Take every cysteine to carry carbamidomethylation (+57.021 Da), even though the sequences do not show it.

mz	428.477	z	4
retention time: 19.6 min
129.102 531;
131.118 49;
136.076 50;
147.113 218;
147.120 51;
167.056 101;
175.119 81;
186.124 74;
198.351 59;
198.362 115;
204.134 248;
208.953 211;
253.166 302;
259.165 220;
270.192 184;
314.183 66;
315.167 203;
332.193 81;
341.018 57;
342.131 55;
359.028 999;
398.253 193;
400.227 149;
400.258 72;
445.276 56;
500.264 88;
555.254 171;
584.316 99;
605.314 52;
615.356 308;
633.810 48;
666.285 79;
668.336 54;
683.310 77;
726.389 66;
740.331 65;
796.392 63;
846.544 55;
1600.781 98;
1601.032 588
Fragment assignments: y1 at 147.11; y2 at 204.13; y3 at 332.19; y4 at 445.28; y9^2 at 500.26; b2 at 270.19; b3 at 398.25; b5 at 584.32; b11^2 at 633.81; y1-H2O at 129.10; y2-H2O at 186.12; y3-H2O at 314.18; y3-NH3 at 315.17; b2-NH3 at 253.17; int. PED at 342.13
Proposed peptides:
1. LRQEGQGRPEDIQGK (confident)
PTMs: none | Chemical formula: C70H119N25O25 | Intensity explained: 39% | Bond coverage: 8 of 14 | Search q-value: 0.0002 | Protein match: Spliceosome-associated protein CWC15 homolog (G4LVC1) | Protein's organism: Schistosoma mansoni | Observed mass: 1709.879 Da | Stretches of unproven order: L1-R2, E4-G5, G7-D11

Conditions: Derived from Schistosoma mansoni. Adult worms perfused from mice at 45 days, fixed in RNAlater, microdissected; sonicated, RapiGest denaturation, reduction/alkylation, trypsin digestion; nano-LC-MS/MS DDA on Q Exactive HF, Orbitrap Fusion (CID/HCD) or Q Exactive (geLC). Conditions of this sample: material: esophageal fragment; time: adult, 45 days after mouse infection. Digestion protease: trypsin.